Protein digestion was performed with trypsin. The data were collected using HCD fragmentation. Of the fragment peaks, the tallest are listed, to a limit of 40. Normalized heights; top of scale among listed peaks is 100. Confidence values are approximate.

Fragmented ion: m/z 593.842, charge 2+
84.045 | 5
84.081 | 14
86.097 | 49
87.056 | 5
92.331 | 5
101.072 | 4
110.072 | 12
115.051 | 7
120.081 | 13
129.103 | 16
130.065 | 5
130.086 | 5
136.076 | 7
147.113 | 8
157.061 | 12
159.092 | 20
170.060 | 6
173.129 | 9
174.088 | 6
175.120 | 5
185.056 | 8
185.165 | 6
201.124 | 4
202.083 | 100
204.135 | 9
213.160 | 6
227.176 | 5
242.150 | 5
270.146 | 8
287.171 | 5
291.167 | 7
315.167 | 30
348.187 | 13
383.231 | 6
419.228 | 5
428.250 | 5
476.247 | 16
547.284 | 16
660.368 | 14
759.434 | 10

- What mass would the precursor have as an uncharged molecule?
  Taking the proton mass 1.00728 off the m/z and then multiplying by 2 gives 1185.669 Da.

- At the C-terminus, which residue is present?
  Lysine, K.

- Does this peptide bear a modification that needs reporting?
  The answer is no.

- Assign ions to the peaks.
  84.081 [immonium K-NH3] | 86.097 [immonium L/I] | 87.056 [immonium N] | 129.103 [y1-H2O] | 130.086 [y1-NH3] | 147.113 [y1] | 174.088 [a2] | 185.056 [b2-NH3] | 185.165 [internal LV-CO] | 202.083 [b2] | 204.135 [y2] | 213.160 [internal LV] | 227.176 [internal LL] | 242.150 [internal LAG] | 287.171 [a3] | 291.167 [y3] | 315.167 [b3] | 348.187 [y4] | 419.228 [y5] | 428.250 [b4] | 476.247 [y6] | 547.284 [y7] | 660.368 [y8] | 759.434 [y9]

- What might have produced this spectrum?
  SNLLVLAGAGSGK (confidence 99%)

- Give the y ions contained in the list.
  y1, y2, y3, y4, y5, y6, y7, y8 and y9.

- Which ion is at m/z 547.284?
  The peak at m/z 547.284 is the ion y7, which here means the last 7 residues (AGAGSGK), charge 1+.